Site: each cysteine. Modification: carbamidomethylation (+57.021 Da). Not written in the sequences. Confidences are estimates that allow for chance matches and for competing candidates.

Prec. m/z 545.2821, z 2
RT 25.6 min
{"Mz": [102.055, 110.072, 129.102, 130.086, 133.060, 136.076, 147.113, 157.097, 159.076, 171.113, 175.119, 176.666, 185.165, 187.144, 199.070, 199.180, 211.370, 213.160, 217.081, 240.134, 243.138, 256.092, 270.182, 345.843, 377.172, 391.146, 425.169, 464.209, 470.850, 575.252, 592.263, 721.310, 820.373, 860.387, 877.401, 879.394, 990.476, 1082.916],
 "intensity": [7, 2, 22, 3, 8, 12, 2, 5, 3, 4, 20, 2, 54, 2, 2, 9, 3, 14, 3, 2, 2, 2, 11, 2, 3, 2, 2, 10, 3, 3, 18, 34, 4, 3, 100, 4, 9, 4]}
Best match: VLGVEQSSDR
Estimated probability: 99%
Alternative assignments: none found
Molecular formula: C44H76N14O18; Monoisotopic mass: 1088.5462 Da; Precursor error: +3.2 ppm; Source protein: Outer membrane protein beta-barrel domain-containing protein (TPE_1439, S6A8J4); Position in protein: 174-183; Precursor neutral mass: 1088.550 Da
Fragment matches: 877.401 y8; 185.165 a2; 721.310 y6; 129.102 internal-GV-28; 175.119 y1; 592.263 y5; 213.160 b2; 270.182 b3; 464.209 y4; 990.476 y9; 102.055 immonium E; 157.097 internal-GV; 171.113 internal-LG; 820.373 y7; 860.387 y8-17; 377.172 y3; 575.252 y5-17

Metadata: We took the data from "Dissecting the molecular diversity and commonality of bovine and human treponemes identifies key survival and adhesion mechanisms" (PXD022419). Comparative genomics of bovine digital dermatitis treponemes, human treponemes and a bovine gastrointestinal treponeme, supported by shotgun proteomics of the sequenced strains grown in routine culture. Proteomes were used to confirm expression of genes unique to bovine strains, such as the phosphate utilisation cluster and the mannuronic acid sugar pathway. Experimental condition: organism: Treponema pedis; material: cell pellet. Cleaved with trypsin. The data come from Q Exactive.